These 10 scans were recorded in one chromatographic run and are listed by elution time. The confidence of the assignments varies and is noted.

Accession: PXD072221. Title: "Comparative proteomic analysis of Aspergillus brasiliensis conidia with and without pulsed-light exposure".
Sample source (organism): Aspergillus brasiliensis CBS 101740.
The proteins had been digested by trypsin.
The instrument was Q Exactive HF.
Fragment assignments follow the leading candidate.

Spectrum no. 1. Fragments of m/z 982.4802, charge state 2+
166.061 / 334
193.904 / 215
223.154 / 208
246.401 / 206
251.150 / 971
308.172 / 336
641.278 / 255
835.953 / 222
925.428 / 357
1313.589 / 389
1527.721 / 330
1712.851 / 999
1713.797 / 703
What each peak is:
y11+ 1313.589
y13+ 1527.721
y16++ 925.428
b2+ 251.150
b3+ 308.172
a2+ 223.154
First choice: IHGQTIDTNSETLNYTR with an M+1 precursor
Assignment confidence: strong
Monoisotopic mass: 1961.9443 Da; Matched intensity: 47%; Bonds covered: 5 of 16

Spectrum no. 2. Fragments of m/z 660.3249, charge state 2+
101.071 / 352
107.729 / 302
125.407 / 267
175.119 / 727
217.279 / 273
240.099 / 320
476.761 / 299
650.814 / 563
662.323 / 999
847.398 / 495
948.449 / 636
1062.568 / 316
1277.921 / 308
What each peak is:
y1+ 175.119
y5+ 662.323
y7+ 847.398
y8+ 948.449
b2-H2O+ 240.099
a1+ 101.071
precursor-H2O++ 650.814
First choice: QELTGQPFQDR with an M+1 precursor
Assignment confidence: strong
Monoisotopic mass: 1317.6313 Da; Matched intensity: 70%; Bonds covered: 4 of 10

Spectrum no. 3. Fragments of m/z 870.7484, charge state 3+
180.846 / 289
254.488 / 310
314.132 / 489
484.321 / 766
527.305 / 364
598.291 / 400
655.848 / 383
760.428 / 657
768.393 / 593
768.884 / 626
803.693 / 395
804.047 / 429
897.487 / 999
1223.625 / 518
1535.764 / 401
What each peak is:
y4+ 484.321
y6+ 760.428
y7+ 897.487
y13+ 1535.764
y13++ 768.393
int. PES 314.132
First choice: AQKGEDEDEAPESPEVHFEPVIR with an M+2 precursor
Assignment confidence: weak

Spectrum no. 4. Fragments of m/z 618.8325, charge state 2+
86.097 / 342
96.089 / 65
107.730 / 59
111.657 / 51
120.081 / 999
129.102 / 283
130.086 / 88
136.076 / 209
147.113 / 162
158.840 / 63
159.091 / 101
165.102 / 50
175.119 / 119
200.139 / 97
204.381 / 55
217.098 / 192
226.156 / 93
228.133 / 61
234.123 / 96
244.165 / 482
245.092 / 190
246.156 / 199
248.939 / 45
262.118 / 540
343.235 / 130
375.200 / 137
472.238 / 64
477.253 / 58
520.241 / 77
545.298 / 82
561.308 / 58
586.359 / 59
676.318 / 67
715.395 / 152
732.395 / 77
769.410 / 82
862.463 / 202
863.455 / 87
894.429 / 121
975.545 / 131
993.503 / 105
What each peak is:
y1+ 147.113
y2+ 244.165
y3+ 343.235
y5+ 586.359
y6+ 715.395
y7+ 862.463
y8+ 975.545
y9++ 545.298
b2+ 262.118
b3+ 375.200
b7+ 894.429
b8+ 993.503
y1-H2O+ 129.102
y1-NH3+ 130.086
y2-H2O+ 226.156
b2-NH3+ 245.092
a2+ 234.123
int. NL-CO 200.139
int. NL 228.133
int. EKDV 472.238
int. FEKD 520.241
immonium L/I 86.097
immonium F 120.081
First choice: FNLFEKDVPK
Assignment confidence: very strong
Monoisotopic mass: 1235.6550 Da; Precursor mass error: -3.7 ppm; Matched intensity: 74%; Bonds covered: 8 of 9

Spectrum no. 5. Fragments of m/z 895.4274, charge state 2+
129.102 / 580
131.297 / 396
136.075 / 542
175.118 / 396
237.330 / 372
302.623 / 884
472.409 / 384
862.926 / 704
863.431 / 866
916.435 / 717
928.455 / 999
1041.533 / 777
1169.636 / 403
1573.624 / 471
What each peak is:
y1+ 175.118
y7+ 928.455
y8+ 1041.533
y9+ 1169.636
precursor-CH4SO++ 862.926
immonium Y 136.075
precursor-CH4SO++ 13C 863.431
First choice: LEDM[+15.9949]DKLYELFSNR with an M+1 precursor
Assignment confidence: strong
Monoisotopic mass: 1787.8400 Da; Matched intensity: 55%; Bonds covered: 4 of 13

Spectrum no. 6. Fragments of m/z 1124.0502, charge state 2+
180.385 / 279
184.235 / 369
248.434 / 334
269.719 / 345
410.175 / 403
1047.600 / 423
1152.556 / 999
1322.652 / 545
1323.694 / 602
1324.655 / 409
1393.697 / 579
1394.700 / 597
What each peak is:
y11+ 1152.556
y13+ 1322.652
y14+ 1393.697
b3+ 410.175
y14+ 13C 1394.700
First choice: VYM[+15.9949]VDDIAGIESSGLAQAYAR with an M+2 precursor
Assignment confidence: weak

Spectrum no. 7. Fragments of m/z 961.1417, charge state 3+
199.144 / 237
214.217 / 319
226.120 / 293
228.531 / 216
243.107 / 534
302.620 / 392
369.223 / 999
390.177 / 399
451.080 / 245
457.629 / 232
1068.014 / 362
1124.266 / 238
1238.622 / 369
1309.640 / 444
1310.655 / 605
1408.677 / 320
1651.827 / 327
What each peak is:
y3+ 369.223
y11+ 1238.622
y12+ 1309.640
y16+ 1651.827
b2+ 243.107
b3+ 390.177
y12+ 13C 1310.655
First choice: NQFQGAVSTMYAATVATEGGQFIHPPR with an M+3 precursor
Assignment confidence: weak

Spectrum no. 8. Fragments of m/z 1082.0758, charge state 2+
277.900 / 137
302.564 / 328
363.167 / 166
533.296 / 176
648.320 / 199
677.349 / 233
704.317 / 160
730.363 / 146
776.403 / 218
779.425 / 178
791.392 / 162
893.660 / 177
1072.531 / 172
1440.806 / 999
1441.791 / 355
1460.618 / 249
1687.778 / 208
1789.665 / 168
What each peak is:
y5+ 533.296
y6+ 648.320
y7+ 776.403
y13+ 1440.806
b7-H2O+ 704.317
First choice: SFSGTLEPVQQVLKDSGLEK with an M+1 precursor
Assignment confidence: weak

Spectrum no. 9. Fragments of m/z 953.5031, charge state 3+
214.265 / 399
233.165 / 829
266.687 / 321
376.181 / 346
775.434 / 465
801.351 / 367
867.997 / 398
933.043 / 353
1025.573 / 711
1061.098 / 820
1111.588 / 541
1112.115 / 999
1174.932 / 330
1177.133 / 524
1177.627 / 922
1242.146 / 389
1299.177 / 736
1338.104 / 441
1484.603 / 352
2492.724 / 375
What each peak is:
y17++ 1025.573
y18++ 1061.098
y20++ 1177.133
y22++ 1299.177
b3+ 376.181
a2+ 233.165
y20++ 13C 1177.627
First choice: IFDEMTAWELLNLRPDTVLSIPQR with an M+1 precursor
Assignment confidence: weak

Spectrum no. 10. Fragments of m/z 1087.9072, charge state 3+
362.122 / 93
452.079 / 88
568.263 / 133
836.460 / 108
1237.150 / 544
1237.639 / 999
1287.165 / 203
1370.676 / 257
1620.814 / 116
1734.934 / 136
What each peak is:
y8+ 836.460
y12+ 1370.676
y14+ 1620.814
y24++ 1237.150
First choice: TLESGSIVPGGGAVETALHIYLEEFAVTVGSR with an M+2 precursor
Assignment confidence: weak